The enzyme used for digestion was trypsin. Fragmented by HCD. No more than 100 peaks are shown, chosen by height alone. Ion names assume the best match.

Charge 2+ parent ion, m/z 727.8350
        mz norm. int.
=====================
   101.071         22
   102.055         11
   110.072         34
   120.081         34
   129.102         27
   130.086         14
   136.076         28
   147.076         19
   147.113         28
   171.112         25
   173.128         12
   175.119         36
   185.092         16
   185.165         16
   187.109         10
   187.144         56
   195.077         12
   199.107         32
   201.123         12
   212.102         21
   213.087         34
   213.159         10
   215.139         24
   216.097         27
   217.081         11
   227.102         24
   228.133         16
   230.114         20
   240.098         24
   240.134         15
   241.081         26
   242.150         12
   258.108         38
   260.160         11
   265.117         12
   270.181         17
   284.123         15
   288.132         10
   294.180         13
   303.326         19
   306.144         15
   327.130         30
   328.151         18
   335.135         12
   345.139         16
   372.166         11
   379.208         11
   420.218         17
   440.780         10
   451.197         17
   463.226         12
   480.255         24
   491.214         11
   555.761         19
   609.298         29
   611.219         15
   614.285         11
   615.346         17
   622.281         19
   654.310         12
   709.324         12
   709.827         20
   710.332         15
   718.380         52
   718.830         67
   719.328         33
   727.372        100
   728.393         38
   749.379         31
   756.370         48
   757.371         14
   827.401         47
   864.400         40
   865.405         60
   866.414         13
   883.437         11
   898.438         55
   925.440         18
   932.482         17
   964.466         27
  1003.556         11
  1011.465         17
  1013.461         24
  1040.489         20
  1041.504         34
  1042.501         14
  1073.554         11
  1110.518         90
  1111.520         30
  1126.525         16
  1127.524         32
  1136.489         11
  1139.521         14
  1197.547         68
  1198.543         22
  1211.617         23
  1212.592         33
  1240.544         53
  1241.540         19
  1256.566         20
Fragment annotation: 101.071 a1, 102.055 immonium E, 120.081 immonium F, 175.119 y1, 230.114 a2, 240.098 b2-H2O, 241.081 b2-NH3, 258.108 b2, 284.123 PDA internal, 288.132 TGF-H2O internal, 306.144 TGF internal, 327.130 b3-H2O, 345.139 b3, 379.208 y3, 463.226 y4-NH3, 480.255 y4, 555.761 y10^2, 609.298 y5, 718.830 p-H2O^2, 719.328 p-H2O^2+i, 756.370 y6, 757.371 y6+i, 827.401 y7, 898.438 y8, 1013.461 y9, 1110.518 y10, 1111.520 y10+i, 1197.547 y11, 1198.543 y11+i
Proposed peptide: QESPDAAFETGFR
Match confidence: very high
Modified residues: none
Calculated mass: 1453.6474 Da
Precursor mass error: +5.5 ppm
Matched intensity: 36%
Bonds covered: 10 of 12
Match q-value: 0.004
Neutral mass: 1453.655 Da
Order not fixed by the main ion series: Q1-E2, G11-F12